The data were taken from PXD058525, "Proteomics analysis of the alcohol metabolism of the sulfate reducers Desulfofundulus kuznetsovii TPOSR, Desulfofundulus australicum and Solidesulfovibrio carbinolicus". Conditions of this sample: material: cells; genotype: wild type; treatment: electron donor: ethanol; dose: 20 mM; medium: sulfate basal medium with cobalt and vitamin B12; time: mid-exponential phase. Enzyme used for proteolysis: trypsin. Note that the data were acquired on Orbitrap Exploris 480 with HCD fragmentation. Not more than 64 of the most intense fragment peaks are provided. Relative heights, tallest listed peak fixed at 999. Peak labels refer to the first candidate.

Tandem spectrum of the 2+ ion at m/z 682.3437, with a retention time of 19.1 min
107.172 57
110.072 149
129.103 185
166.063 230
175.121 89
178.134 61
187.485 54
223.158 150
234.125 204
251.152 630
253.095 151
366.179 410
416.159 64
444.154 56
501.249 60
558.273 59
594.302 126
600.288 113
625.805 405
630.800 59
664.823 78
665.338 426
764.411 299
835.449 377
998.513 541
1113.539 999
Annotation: 110.07 = immonium H, 175.12 = y_1, 223.16 = a_2, 251.15 = b_2, 253.10 = HD internal, 366.18 = b_3, 416.16 = HDY internal, 594.30 = y_6, 600.29 = b_5, 625.81 = y_12++, 665.34 = y_7, 764.41 = y_8, 835.45 = y_9, 998.51 = y_10, 1113.54 = y_11
Interpretation: LHDYAVASGFGAR
Assignment confidence: 99%
Competing matches: n/a
Mods: none
Molecular formula: C61H90N18O18
Error: +3.5 ppm
Intensity explained: 82%
Backbone bonds with an ion: 8 of 12
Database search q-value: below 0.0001